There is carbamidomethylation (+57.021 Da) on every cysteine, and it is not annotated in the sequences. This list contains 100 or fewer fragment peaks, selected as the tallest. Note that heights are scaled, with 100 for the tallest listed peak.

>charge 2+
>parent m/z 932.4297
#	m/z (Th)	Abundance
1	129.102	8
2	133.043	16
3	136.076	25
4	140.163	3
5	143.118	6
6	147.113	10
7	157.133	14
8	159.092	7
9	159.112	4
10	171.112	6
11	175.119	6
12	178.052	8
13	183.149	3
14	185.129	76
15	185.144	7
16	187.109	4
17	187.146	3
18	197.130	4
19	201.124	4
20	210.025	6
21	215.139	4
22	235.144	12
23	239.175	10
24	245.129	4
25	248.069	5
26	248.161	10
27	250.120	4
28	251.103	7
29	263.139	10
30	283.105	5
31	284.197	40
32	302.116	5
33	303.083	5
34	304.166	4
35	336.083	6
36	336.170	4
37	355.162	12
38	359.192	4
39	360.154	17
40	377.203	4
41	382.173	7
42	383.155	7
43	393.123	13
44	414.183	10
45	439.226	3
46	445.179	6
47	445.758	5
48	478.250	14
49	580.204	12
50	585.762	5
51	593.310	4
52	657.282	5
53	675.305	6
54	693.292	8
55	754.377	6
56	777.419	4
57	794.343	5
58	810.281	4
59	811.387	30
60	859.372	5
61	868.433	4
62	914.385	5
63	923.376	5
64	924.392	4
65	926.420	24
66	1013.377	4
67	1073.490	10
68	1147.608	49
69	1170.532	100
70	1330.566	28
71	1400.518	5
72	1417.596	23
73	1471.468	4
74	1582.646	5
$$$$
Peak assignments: 147.113 = y1, 248.161 = y2, 377.203 = y3, 478.250 = y4, 811.387 = y7, 926.420 = y8, 1073.490 = y9, 1170.532 = y10, 1330.566 = y11, 1417.596 = y12, 185.129 = b2, 284.197 = b3, 129.102 = y1-H2O, 359.192 = y3-H2O, 157.133 = a2, 143.118 = internal AV-CO, 171.112 = internal AV, 187.146 = internal IT-CO, 197.130 = internal IT-H2O, 215.139 = internal IT, 235.144 = internal VY-CO, 245.129 = internal PF, 248.069 = internal SC, 251.103 = internal YS, 263.139 = internal VY, 336.083 = internal DGM(+31.99), 360.154 = internal PFD, 580.204 = internal PFDGM(+31.99), 693.292 = internal PFDGM(+31.99)I, 133.043 = imm C(cam), 136.076 = imm Y
Leading candidate: IAVYSCPFDGM(+31.99)ITETK, 90%
Mods: dioxidation on M11; Calculated monoisotopic mass: 1862.8430 Da; Explained intensity: 66%; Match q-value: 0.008; Stretches of unproven order: I1-A2, G10-I12

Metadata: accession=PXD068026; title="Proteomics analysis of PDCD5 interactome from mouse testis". In terms of species, the sample is from Mus musculus. Recorded for this sample: material: testis; genotype: wild type; extract: PDCD5 immunoprecipitate. Enzymatic digestion was performed using trypsin. Recorded on Q Exactive Plus. Peaks come from MaxQuant's processed lists, in which most multiply charged fragments are given as 1+.